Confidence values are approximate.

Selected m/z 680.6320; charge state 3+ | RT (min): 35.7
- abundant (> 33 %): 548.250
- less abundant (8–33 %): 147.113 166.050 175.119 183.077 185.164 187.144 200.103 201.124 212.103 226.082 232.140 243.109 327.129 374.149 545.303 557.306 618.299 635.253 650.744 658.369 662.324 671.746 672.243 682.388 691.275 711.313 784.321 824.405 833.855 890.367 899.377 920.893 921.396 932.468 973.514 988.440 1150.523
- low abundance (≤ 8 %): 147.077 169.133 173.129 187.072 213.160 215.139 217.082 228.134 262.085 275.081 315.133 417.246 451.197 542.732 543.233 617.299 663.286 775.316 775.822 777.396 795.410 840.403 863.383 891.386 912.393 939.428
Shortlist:
1. AQDGTC[Carbamidomethyl]KEPNDLYPGC[Carbamidomethyl]SK, probability 0.99
Modifications: carbamidomethylation on C6 and carbamidomethylation on C16; Molecular formula: C83H130N24O32S2; Theoretical neutral mass: 2038.8724 Da; Precursor mass error: +0.8 ppm; Cleavages seen: 9 of 17; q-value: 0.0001; Taxon: Giardia intestinalis; Neutral mass: 2038.874 Da
Peak identities: 147.113 y1, 183.077 b2-NH3, 200.103 b2, 315.133 b3, 327.129 internal PND, 451.197 y4, 548.250 y5, 711.313 y6, 824.405 y7, 863.383 y15²⁺, 890.367 b8, 920.893 y16²⁺, 921.396 y16²⁺+i, 939.428 y8, 1150.523 y10

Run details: Biological source: Giardia lamblia ATCC 50803. Recorded for this sample: material: trophozoite cells; medium: TYI-S-33; strain: WB-C6; genotype: parental, metronidazole sensitive. The proteins had been digested by trypsin. Precursors were fragmented using HCD; instrument: Q Exactive Plus.